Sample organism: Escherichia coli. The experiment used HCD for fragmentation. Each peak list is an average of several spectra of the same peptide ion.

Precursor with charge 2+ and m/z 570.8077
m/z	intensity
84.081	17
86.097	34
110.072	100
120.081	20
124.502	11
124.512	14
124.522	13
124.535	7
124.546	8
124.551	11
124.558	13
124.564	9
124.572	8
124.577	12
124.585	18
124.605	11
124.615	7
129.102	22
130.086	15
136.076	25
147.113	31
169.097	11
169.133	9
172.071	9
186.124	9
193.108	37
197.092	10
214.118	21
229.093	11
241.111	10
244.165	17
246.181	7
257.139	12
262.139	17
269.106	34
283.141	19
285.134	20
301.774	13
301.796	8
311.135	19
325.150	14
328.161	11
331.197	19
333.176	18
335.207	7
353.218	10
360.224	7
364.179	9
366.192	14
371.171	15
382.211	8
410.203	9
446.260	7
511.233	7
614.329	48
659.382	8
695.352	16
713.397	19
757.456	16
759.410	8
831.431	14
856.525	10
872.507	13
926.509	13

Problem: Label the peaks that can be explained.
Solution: 147.113: y(1), 262.139: y(2), 333.176: y(3), 446.260: y(4), 872.507: y(8), 269.106: b(2), 511.233: b(4), 695.352: b(6), 129.102: y(1)-H2O, 130.086: y(1)-NH3, 364.179: b(3)-H2O, 241.111: a(2), 84.081: K-NH3 immonium, 86.097: L/I immonium, 110.072: H immonium

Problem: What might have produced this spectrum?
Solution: HMLELAIADK, 0.99

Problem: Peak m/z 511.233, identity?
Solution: The peak at m/z 511.233 is the ion b(4), which here means the first 4 residues (HMLE), charge 1+.

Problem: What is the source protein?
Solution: Nicotinate-nucleotide adenylyltransferase (nadD, P0A752), residues 58 to 67.

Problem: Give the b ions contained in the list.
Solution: b2, b4 and b6.

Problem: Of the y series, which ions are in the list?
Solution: y1, y2, y3, y4 and y8.